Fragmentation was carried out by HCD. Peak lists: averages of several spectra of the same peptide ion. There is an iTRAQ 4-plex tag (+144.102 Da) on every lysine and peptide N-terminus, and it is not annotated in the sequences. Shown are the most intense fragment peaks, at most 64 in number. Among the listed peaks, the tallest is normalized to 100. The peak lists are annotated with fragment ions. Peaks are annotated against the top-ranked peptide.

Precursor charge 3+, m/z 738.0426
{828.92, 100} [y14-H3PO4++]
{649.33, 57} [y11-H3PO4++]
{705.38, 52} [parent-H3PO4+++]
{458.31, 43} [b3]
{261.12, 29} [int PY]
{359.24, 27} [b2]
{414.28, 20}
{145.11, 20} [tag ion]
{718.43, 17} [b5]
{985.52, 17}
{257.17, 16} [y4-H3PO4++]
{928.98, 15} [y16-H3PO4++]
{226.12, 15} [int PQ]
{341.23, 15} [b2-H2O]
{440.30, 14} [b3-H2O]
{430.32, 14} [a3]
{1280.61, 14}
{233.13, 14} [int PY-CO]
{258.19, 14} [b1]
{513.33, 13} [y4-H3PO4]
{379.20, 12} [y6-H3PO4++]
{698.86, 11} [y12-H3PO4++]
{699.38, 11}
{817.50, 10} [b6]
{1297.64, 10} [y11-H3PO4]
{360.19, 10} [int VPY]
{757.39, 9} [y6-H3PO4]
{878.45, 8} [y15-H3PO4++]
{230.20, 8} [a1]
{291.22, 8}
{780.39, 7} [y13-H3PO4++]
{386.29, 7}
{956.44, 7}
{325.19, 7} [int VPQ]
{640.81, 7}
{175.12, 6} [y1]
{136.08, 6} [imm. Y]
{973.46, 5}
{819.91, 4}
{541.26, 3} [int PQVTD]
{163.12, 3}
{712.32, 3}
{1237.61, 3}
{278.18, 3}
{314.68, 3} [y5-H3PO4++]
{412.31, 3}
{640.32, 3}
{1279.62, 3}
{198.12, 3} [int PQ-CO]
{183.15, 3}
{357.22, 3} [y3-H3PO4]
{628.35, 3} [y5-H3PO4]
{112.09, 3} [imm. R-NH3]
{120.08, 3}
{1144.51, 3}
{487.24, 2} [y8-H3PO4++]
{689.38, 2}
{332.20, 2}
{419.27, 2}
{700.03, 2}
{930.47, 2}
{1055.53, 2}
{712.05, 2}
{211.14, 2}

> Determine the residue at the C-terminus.
It is arginine (R).

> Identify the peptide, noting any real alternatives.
{"LTVPYVPQVTDEDRLS[Phospho]R": "near certain"}

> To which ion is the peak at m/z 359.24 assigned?
At m/z 359.24: b2, corresponding to the first 2 residues (LT), charge 1+.

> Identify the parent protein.
Protein EFR3 homolog A (Efr3a, Q8BG67), residues 677 to 693.

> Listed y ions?
y1.

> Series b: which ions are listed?
b1, b2, b3, b5 and b6.